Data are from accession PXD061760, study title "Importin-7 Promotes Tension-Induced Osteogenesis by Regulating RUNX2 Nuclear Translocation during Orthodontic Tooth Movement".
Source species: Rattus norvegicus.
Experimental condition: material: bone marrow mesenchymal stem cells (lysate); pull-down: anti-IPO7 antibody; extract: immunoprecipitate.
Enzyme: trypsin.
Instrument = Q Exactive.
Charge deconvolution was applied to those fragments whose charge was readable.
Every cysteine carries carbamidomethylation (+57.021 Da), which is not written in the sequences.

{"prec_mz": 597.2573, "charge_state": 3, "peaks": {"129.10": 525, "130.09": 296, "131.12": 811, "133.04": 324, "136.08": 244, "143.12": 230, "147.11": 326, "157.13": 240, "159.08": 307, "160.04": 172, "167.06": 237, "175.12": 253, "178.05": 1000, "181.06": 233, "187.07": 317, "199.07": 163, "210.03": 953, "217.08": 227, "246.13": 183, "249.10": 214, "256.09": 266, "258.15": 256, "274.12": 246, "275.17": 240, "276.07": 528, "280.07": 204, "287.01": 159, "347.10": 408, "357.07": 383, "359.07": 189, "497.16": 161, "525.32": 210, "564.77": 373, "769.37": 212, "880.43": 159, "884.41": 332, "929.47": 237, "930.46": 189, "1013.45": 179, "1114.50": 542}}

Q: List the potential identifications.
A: LCDASETEDEDHIQK - secure

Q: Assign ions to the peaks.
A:
y9: 1114.50
y1-H2O: 129.10
int. CDA: 347.10
y7: 884.41
y1: 147.11
immonium C(cam): 133.04
y1-NH3: 130.09
y2-NH3: 258.15
b2: 274.12
y2: 275.17
y6: 769.37
y4: 525.32
a2: 246.13
y8: 1013.45
int. DEDH: 497.16

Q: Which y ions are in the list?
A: y1, y2, y4, y6, y7, y8 and y9.

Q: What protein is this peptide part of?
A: Dystonin (Dst, A0A8I5ZQD4), residues 2346 to 2360.

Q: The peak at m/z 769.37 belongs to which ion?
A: The signal at m/z 769.37 corresponds to y6, namely the last 6 residues (EDHIQK), charge 1+.